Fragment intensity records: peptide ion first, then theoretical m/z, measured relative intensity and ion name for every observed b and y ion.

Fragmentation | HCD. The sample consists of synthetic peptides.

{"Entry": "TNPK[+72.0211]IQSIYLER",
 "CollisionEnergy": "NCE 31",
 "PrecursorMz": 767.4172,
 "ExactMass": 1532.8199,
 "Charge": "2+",
 "mz": [175.119,216.098,304.162,313.151,417.246,454.745,513.267,580.309,611.346,615.840,626.351,659.872,680.361,693.393,716.893,780.425,908.484,1021.568,1221.684,1318.737],
 "intensity": [100,36,55,25,65,1,10,24,2,1,10,71,1,4,1,17,42,50,7,31],
 "label": ["y1","b2","y2","b3","y3","y7++","b4","y4","y9++","b10++","b5","y10++","b11++","y5","y11++","y6","y7","y8","y9","y10"]}

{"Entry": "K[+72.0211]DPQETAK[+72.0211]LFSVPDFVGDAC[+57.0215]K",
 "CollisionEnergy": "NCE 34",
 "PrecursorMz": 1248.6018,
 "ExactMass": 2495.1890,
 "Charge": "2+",
 "mz": [147.113,316.150,842.389,1042.505],
 "intensity": [46,100,79,85],
 "label": ["y1","b2","b7","b8"]}

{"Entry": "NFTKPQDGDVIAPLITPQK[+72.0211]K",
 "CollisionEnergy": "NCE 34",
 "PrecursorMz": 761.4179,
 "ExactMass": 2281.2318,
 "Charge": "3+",
 "mz": [147.113,262.119,347.229,363.166,498.808,502.228,572.340,673.388,786.472,831.400,899.556,996.609,1003.448,1067.646,1102.516,1215.600,1286.638],
 "intensity": [18,23,27,9,21,10,100,48,30,11,14,81,41,19,45,6,9],
 "label": ["y1","b2","y2","b3","y8++","b9++","y4","y5","y6","b7","y7","y8","b9","y9","b10","b11","b12"]}

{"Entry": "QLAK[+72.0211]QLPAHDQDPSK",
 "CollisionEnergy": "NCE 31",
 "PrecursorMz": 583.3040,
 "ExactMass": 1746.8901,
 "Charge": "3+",
 "mz": [147.113,234.145,242.150,313.187,331.198,345.159,413.688,446.225,449.207,497.733,513.303,554.275,574.283,618.304,641.362,689.310,709.357,718.362,753.881,754.446,810.423,826.369,897.406,994.459,1059.595,1107.543],
 "intensity": [44,76,16,29,100,1,20,8,2,38,12,16,15,8,4,14,1,8,16,3,4,7,9,62,2,11],
 "label": ["y1","y2","b2","b3","y3","y6++","y7++","y4","y8++","y9++","b4","y10++","y5","y11++","b5","y6","b12++","y12++","y13++","b6","y14++","y7","y8","y9","b9","y10"]}